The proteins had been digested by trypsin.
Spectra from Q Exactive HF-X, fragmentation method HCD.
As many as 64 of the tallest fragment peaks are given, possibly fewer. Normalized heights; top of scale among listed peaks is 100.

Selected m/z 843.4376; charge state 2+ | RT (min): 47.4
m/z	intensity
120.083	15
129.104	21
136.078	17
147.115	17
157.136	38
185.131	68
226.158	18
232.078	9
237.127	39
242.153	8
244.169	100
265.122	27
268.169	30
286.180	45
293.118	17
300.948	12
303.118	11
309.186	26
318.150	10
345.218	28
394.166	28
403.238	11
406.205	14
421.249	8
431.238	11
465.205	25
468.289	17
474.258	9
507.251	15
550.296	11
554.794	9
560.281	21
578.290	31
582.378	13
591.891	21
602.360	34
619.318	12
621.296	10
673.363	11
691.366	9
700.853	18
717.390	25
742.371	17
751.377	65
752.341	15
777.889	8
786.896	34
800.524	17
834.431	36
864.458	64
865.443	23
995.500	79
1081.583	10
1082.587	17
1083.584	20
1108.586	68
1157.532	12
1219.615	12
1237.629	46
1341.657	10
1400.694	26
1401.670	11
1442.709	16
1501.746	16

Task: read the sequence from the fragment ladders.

The precursor at m/z 843.4376, charge 2+, has a neutral mass of 1684.861 Da.

y series, read from the C-terminus, starting from water plus a proton (19.018):
y1 147.115: +128.097 = K
y2 244.169: +97.054 = P
y3 345.218: +101.049 = T
y4 474.258: +129.040 = E
y5 602.360: +128.102 = K
y6 717.390: +115.030 = D
y7 864.458: +147.068 = F
y8 995.500: +131.042 = M
y9 1108.586: +113.086 = L/I
y10 1237.629: +129.043 = E
y11 1400.694: +163.065 = Y
y12 1501.746: +101.052 = T
The gap from the last y ion to the whole peptide (MH+) is 184.12, which corresponds to a gap that may be A + L/I (this step gives no order)

b ladder from the N-terminus, baseline proton = 1.007:
b2 185.131: +184.124 = a gap that may be A + L/I (this step gives no order)
b3 286.180: +101.049 = T
b5 578.290: +292.110 = a gap that may be E + Y (this step gives no order)
b ion 1341.657: +763.367 = an unresolved gap
b ion 1442.709: +101.052 = T
From the last b ion to the whole peptide (MH+ - H2O): 225.15 = a gap that may be K + P (this step gives no order)

Together the steps give <184.124>TYELMFDKETPK, with each open stretch written as its mass. Any L could be I.

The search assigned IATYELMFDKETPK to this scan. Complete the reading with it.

IA accounts for the 184.124 gap (calc. 184.121).
Its calculated mass is 1684.838 Da, and the precursor gives 1684.861.

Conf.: 0.99
Identified fragments: {"y1 +K": 147.12, "y2 +P": 244.17, "y3 +T": 345.22, "y4 +E": 474.26, "y5 +K": 602.36, "y6 +D": 717.39, "y7 +F": 864.46, "y8 +M": 995.50, "y9 +L": 1108.59, "y9^2+": 554.79, "y10 +E": 1237.63, "y10^2+": 619.32, "y11 +Y": 1400.69, "y11^2+": 700.85, "y12 +T": 1501.75, "y12^2+": 751.38, "y13^2+ +A": 786.90, "b2 +IA": 185.13, "b3 +T": 286.18, "b5 +YE": 578.29, "b11": 1341.66, "b12 +T": 1442.71, "y1-H2O": 129.10, "y2-H2O": 226.16, "y10-H2O": 1219.62, "y12-H2O^2+": 742.37, "y13-H2O^2+": 777.89, "b3-H2O": 268.17, "b4-H2O": 431.24, "b5-H2O": 560.28, "b6-H2O": 673.36, "a2": 157.14, "a5": 550.30, "precursor-H2O^2+": 834.43, "internal TY-CO": 237.13, "internal TY": 265.12, "internal YE": 293.12, "internal TYE": 394.17, "internal YEL": 406.21, "internal ATYE": 465.21, "internal TYEL": 507.25, "Imm-F": 120.08, "Imm-Y": 136.08}